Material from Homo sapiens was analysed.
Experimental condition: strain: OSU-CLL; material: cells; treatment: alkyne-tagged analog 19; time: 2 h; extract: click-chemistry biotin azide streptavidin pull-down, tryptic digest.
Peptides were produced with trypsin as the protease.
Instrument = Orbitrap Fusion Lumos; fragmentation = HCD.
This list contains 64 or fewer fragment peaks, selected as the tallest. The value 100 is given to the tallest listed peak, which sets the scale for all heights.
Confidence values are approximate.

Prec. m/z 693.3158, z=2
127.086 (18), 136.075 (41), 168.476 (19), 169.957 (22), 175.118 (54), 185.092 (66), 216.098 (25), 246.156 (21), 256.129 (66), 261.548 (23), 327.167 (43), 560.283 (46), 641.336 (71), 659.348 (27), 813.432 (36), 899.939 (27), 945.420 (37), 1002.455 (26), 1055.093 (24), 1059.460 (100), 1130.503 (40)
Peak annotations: 175.118 (y1 +R), 246.156 (y2 +A), 641.336 (y7), 945.420 (y10 +GSC[Carbamidomethyl]), 1059.460 (y12 +GG), 1130.503 (y13 +A), 185.092 (b2 +[Acetyl]-AA), 256.129 (b3 +A), 327.167 (b4 +A), 216.098 (int GSA)
Best hit: [Acetyl]-AAAAGGGSC[Carbamidomethyl]PGPGSAR
Match confidence: 99%
Modified residues: acetylation on the N-terminus and carbamidomethylation on C9 | Elemental formula: C54H88N20O21S | Theoretical neutral mass: 1384.6154 Da | Precursor mass error: +1.2 ppm | Intensity explained: 63% | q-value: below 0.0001 | Protein match: Histone-lysine N-methyltransferase 2B (KMT2B, Q9UMN6) | Organism: Homo sapiens | Residues the ladder does not order: A1-A2, G7-C9, P10-S14